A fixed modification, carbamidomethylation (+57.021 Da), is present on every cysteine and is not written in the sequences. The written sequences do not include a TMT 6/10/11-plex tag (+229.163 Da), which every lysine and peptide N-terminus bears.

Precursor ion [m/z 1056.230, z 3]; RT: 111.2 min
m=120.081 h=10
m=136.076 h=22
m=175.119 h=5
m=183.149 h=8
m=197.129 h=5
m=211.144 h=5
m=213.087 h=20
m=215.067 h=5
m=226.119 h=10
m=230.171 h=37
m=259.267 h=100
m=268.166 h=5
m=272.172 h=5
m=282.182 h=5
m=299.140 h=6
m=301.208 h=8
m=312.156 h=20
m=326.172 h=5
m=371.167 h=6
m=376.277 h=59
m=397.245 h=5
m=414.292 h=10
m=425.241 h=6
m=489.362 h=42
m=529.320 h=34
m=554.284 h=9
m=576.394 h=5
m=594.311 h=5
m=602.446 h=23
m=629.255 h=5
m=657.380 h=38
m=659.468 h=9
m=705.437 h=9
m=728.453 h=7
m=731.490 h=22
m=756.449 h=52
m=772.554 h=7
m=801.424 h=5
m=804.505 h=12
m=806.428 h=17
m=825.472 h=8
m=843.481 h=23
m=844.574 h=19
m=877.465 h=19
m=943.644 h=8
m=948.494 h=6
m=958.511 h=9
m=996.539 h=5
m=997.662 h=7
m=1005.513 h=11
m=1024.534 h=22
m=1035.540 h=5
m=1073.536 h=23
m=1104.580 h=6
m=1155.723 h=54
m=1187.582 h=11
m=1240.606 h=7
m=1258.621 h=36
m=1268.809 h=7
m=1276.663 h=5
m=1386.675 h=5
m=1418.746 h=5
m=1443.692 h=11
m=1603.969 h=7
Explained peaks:
| m/z | ion |
|---|---|
| 376.277 | y(1) |
| 489.362 | y(2) |
| 602.446 | y(3) |
| 731.490 | y(4) |
| 844.574 | y(5) |
| 943.644 | y(6) |
| 1155.723 | y(8) |
| 1268.809 | y(9) |
| 301.208 | b(1) |
| 414.292 | b(2) |
| 529.320 | b(3) |
| 657.380 | b(4) |
| 756.449 | b(5) |
| 843.481 | b(6) |
| 958.511 | b(7) |
| 1073.536 | b(8) |
| 1187.582 | b(9) |
| 1258.621 | b(10) |
| 1386.675 | b(11) |
| 1443.692 | b(12) |
| 825.472 | b(6)-H2O |
| 1240.606 | b(10)-H2O |
| 728.453 | a(5) |
| 183.149 | int(LP-CO) |
| 211.144 | int(LP) |
| 213.087 | int(PD) |
| 312.156 | int(PDV) |
| 326.172 | int(LPD) |
| 371.167 | int(NAQG) |
| 425.241 | int(LPDV) |
| 554.284 | int(PDVIE) |
| 136.076 | imm(Y) |
| 230.171 | intact tag |
Sequence: AIDQVSN(deam)DNAQGEYYLPDVIEILK
Match probability: 99%
PTMs: deamidation on N7
Formula: C136[13C]8H226N30[15N]2O47
Calculated mass: 3165.6487 Da
Share of listed intensity explained: 66%
Bonds covered: 20 of 23
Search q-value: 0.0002
Source protein: Bifunctional protein GlmU (glmU, P14192)
Taxon: Bacillus subtilis

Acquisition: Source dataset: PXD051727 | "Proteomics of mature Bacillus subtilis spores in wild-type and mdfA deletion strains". The sample derives from Bacillus subtilis PY79. The sample: strain: PY79; material: mature spores; extract: high pH reversed-phase peptide fraction; fraction: 3. Peptides were generated by digestion with trypsin. For these measurements the instrument was Orbitrap Fusion.